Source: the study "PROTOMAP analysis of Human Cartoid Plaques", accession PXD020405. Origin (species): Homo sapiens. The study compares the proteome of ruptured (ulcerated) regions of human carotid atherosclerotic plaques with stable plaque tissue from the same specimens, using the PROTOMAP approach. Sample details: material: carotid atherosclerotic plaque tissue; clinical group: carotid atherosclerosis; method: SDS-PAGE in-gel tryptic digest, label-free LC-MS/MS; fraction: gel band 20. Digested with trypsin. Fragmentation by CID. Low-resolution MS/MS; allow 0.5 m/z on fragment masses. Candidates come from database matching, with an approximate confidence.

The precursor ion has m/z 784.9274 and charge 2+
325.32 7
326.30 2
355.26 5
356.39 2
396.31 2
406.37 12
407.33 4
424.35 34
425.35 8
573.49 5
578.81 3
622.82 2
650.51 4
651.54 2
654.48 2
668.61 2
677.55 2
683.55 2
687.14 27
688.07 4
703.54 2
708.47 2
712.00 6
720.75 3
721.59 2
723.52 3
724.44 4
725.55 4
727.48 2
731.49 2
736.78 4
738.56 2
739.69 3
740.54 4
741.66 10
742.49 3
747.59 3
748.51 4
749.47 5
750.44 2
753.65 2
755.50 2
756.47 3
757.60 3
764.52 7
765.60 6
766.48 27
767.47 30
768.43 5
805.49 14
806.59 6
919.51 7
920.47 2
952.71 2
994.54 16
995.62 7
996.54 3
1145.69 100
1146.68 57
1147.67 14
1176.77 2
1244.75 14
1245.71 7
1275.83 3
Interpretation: PVKVPENPPSMVFK (secure)
Elemental formula: C73H117N17O19S
Mass error: -1.9 ppm
Explained intensity: 59%
Cleavages seen: 8 of 13
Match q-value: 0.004
From protein: Transgelin (TAGLN, Q01995)
Neutral mass: 1567.840 Da
Peak labels: b3 (325.32) | a4 (396.31) | b4-H2O (406.37) | b4 (424.35) | b4 iso1 (425.35) | y10++ (573.49) | b6 (650.51) | y12++ (687.14) | y6 (708.47) | b7 (764.52) | y7 (805.49) | y7 iso1 (806.59) | y8 (919.51) | y8 iso1 (920.47) | y10 (1145.69) | y10 iso1 (1146.68) | b11 (1176.77) | y11 (1244.75) | y11 iso1 (1245.71) | b12 (1275.83)